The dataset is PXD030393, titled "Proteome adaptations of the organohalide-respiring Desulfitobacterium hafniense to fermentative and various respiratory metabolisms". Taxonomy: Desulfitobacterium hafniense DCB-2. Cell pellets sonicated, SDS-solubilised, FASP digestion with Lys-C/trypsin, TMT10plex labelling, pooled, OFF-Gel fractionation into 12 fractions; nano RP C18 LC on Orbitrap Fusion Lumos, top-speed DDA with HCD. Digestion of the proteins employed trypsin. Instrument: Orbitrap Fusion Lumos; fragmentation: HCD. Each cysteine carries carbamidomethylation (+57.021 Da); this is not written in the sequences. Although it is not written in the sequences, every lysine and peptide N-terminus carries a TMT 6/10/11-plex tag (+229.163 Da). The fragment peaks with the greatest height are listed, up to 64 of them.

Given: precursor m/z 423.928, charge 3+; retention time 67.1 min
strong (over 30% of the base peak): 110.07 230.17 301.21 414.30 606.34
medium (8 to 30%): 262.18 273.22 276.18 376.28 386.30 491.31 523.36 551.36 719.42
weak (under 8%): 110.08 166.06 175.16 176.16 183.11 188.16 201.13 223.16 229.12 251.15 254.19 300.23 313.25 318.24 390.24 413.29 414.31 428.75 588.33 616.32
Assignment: AIHLDDK
Reliability: 99%
Runners-up: none in contention
Modifications: only the fixed ones
Elemental formula: C51[13C]8H98N12[15N]2O16
Monoisotopic mass: 1268.7494 Da
Intensity explained: 94%
Taxon: Desulfitobacterium hafniense
Marked peaks: 110.07 -> Imm-H; 201.13 -> LD-28 internal; 223.16 -> IH-28 internal; 229.12 -> LD internal; 230.17 -> whole tag; 251.15 -> IH internal; 273.22 -> a1; 276.18 -> b3^2+; 301.21 -> b1; 376.28 -> y1; 386.30 -> a2; 390.24 -> b5^2+; 414.30 -> b2; 428.75 -> y5^2+; 491.31 -> y2; 523.36 -> a3; 551.36 -> b3; 588.33 -> y3-18; 606.34 -> y3; 719.42 -> y4